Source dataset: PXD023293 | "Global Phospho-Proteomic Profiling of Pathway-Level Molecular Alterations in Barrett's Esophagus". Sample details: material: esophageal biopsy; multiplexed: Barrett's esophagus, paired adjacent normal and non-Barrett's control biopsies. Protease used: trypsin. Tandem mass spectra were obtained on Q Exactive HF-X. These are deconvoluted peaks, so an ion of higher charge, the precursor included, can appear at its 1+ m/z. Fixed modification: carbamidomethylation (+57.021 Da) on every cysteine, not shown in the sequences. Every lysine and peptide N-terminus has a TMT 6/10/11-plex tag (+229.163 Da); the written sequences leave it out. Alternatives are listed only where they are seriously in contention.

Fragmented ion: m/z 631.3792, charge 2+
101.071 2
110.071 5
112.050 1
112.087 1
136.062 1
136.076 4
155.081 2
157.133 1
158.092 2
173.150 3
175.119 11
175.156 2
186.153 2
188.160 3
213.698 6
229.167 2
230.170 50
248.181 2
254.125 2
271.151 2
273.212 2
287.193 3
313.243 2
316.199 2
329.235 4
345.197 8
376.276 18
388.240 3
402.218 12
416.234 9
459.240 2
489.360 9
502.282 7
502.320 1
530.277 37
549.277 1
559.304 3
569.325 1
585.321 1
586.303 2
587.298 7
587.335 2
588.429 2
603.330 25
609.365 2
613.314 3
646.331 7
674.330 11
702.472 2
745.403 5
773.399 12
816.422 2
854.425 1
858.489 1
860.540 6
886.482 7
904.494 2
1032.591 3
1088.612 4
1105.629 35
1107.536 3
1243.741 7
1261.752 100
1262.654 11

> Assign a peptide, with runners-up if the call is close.
DAGGGSVLK
Confidence: 99%

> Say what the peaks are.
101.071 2 ?
110.071 5 ?
112.050 1 ?
112.087 1 ?
136.062 1 ?
136.076 4 ?
155.081 2 ?
157.133 1 ?
158.092 2 ?
173.150 3 ?
175.119 11 ?
175.156 2 ?
186.153 2 ?
188.160 3 ?
213.698 6 ?
229.167 2 ?
230.170 50 whole tag
248.181 2 ?
254.125 2 ?
271.151 2 ?
273.212 2 ?
287.193 3 ?
313.243 2 ?
316.199 2 ?
329.235 4 ?
345.197 8 b(1)
376.276 18 y(1)
388.240 3 a(2)
402.218 12 ?
416.234 9 b(2)
459.240 2 ?
489.360 9 y(2)
502.282 7 a(4)
502.320 1 ?
530.277 37 b(4)
549.277 1 ?
559.304 3 a(5)
569.325 1 ?
585.321 1 ?
586.303 2 ?
587.298 7 b(5)
587.335 2 ?
588.429 2 y(3)
603.330 25 ?
609.365 2 ?
613.314 3 ?
646.331 7 a(6)
674.330 11 b(6)
702.472 2 ?
745.403 5 a(7)
773.399 12 b(7)
816.422 2 ?
854.425 1 ?
858.489 1 a(8)
860.540 6 ?
886.482 7 b(8)
904.494 2 ?
1032.591 3 ?
1088.612 4 ?
1105.629 35 ?
1107.536 3 ?
1243.741 7 ?
1261.752 100 precursor
1262.654 11 ?

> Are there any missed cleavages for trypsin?
Count: 0.